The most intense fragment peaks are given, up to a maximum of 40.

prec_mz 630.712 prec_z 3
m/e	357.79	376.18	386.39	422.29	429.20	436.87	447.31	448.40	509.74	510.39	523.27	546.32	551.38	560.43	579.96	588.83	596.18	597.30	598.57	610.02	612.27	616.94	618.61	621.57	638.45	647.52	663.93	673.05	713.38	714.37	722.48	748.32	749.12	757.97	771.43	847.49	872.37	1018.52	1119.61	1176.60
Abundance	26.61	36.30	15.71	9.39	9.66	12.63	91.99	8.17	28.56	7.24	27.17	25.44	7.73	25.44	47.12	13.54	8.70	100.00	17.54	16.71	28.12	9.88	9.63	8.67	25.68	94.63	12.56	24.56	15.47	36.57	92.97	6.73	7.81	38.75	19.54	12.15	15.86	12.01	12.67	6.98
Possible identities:
1) (tmt)-GAAPAPPGK(ac)TGPAVAK(tmt) (prob. 99%)
Formula: C80[13C]8H146N20[15N]2O23; Calculated monoisotopic mass: 1889.1140 Da; Bond coverage: 8 of 15; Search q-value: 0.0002; Species: Homo sapiens; Residues whose order the peaks leave open: G1-A3, P4-A5, P6-K9, P12-A13
Annotation: 376.18 (y1 +K(tmt)), 447.31 (y2 +A), 546.32 (y3 +V), 714.37 (y5 +PA), 357.79 (y5(2+)), 771.43 (y6 +G), 386.39 (y6(2+)), 872.37 (y7 +T), 436.87 (y7(2+)), 647.52 (y11(2+)), 429.20 (b3 +(tmt)-GAA), 597.30 (b5 +PA), 1018.52 (b9), 509.74 (b9(2+)), 1119.61 (b10 +T), 560.43 (b10(2+)), 1176.60 (b11 +G), 588.83 (b11(2+)), 673.05 (b13(2+) +PA), 722.48 (b14(2+) +V), 757.97 (b15(2+) +A), 638.45 (y11-H2O(2+)), 551.38 (b10-H2O(2+)), 579.96 (b11-H2O(2+)), 663.93 (b13-H2O(2+)), 713.38 (b14-H2O(2+)), 749.12 (b15-H2O(2+)), 448.40 (y2 13C)

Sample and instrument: The specimen is from Homo sapiens. Recorded for this sample: material: cells; health: high grade serous ovarian cancer; extract: acetyl-lysine peptide enrichment (acetylome); multiplexed conditions: cell line pairs (platinum-sensitive and resistant), carboplatin 8 h, 24 h or vehicle, plus bridge channel. Cleaved with trypsin. Which instrument and fragmentation? Orbitrap Fusion and CID. Fragment masses are of low resolution, good to about 0.5 m/z.